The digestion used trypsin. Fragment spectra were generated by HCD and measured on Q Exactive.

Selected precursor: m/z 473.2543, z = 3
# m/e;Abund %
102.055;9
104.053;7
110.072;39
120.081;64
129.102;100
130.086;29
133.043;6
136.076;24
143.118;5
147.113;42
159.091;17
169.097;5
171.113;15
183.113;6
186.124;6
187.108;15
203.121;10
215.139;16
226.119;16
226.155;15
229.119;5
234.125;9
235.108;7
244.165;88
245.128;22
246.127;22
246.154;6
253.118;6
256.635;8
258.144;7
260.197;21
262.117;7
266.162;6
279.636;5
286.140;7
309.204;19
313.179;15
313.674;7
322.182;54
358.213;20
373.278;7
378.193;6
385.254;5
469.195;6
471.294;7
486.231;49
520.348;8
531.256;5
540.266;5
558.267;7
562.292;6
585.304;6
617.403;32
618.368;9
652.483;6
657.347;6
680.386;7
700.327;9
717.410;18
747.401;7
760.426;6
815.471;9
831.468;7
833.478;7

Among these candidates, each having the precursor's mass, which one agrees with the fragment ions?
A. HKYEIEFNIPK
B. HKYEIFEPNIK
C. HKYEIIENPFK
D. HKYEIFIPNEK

Answer A: HKYEIEFNIPK. Matches among the b and y ions: 9 for A, 7 for B, 5 for C and 5 for D.

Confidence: almost certain
Peak identities: y1-H2O at 129.102, y2 at 244.165, imm. F at 120.081, y1 at 147.113, imm. H at 110.072, y1-NH3 at 130.086, imm. Y at 136.076, y2-H2O at 226.155, y5 at 618.368, imm. E at 102.055, b4 at 558.267, y6 at 747.401, y4 at 471.294, b2 at 266.162, b4(2+) at 279.636, b4-H2O at 540.266, b8(2+) at 531.256